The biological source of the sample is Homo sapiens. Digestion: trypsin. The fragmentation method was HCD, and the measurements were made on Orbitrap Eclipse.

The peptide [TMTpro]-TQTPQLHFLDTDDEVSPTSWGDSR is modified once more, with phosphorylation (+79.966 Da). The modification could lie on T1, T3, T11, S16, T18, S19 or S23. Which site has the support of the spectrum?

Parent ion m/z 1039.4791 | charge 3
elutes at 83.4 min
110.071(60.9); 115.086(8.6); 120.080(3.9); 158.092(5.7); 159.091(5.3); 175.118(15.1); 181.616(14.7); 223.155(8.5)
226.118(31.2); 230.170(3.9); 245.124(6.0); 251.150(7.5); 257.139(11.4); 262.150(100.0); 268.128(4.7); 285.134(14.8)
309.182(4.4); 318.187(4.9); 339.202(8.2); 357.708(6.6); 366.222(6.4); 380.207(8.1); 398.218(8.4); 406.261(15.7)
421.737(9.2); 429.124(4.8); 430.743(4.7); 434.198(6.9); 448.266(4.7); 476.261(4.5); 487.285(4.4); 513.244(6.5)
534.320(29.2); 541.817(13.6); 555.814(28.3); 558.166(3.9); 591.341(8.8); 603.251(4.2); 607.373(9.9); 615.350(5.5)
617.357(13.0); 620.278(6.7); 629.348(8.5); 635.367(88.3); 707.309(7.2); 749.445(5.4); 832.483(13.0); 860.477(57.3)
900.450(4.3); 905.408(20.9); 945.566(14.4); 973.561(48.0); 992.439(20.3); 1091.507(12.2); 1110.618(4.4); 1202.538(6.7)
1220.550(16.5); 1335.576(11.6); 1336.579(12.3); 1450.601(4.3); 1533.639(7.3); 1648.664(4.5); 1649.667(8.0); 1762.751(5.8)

T11 carries the modification: [TMTpro]-TQTPQLHFLDT[Phospho]DDEVSPTSWGDSR. The site that agrees with y9 at 992.439, y10 at 1091.507 and y11 at 1220.550 is T11 and not S16. Compatible with y8 at 905.408, y9 at 992.439 and y11 at 1220.550: T11. Not compatible: T18. Agreement with b3 at 635.367, b5 at 860.477 and b6 at 973.561 is found for T11 but not for T3.

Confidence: 99%
Assignments:
110.071: imm H
120.080: imm F
158.092: y1-17
159.091: imm W
175.118: y1
223.155: internal LH-28
226.118: internal PQ
245.124: y2-17
251.150: internal LH
257.139: internal HF-28
262.150: y2
285.134: internal HF
339.202: internal PQL
398.218: internal LHF
406.261: b1
434.198: y4
476.261: internal PQLH
513.244: internal HFLD
534.320: b2
555.814: b7^2
603.251: y5-17
607.373: a3
617.357: b3-18
620.278: y5
629.348: b8^2
635.367: b3
707.309: y6
832.483: a5
860.477: b5
905.408: y8
945.566: a6
973.561: b6
992.439: y9
1091.507: y10
1110.618: b7
1202.538: y11-18
1220.550: y11
1335.576: y12
1336.579: y12 isotope
1450.601: y13
1533.639: y14-98
1648.664: y15-98
1649.667: y15-98 isotope